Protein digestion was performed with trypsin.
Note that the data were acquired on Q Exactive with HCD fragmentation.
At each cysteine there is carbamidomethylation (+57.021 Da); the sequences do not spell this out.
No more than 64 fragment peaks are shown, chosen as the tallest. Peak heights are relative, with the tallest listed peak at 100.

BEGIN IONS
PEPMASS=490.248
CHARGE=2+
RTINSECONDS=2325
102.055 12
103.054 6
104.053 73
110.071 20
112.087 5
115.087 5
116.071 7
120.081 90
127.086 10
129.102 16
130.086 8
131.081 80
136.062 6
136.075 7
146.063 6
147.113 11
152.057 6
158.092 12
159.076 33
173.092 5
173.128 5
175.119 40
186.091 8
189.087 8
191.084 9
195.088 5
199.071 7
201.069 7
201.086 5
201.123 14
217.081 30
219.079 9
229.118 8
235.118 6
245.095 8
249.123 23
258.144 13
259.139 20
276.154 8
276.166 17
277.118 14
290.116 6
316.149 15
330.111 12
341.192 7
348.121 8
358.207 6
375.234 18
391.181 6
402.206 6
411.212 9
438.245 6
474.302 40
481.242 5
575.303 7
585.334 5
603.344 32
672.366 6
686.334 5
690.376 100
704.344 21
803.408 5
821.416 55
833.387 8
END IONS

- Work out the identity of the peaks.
  102.055 [immonium E], 104.053 [immonium M], 112.087 [immonium R-NH3], 131.081 [a2], 158.092 [y1-NH3], 159.076 [b2], 173.128 [internal VT-CO], 175.119 [y1], 189.087 [internal SE-CO], 191.084 [internal MS-CO], 199.071 [internal SE-H2O], 201.069 [internal MS-H2O], 201.123 [internal VT], 217.081 [internal SE], 219.079 [internal MS], 229.118 [internal EV], 259.139 [y2-NH3], 276.166 [y2], 290.116 [b3], 316.149 [internal SEV], 330.111 [internal MSE-H2O], 348.121 [internal MSE], 358.207 [y3-NH3], 375.234 [y3], 402.206 [y7-H2O++], 411.212 [y7++], 474.302 [y4], 481.242 [p-H2O++], 585.334 [y5-H2O], 603.344 [y5], 672.366 [y6-H2O], 690.376 [y6], 803.408 [y7-H2O], 821.416 [y7]

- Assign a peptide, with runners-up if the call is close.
  * SAMSEVVTR (0.99)

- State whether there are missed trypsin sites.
  Missed sites: 0.

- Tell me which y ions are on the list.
  y1, y2, y3, y4, y5, y6 and y7.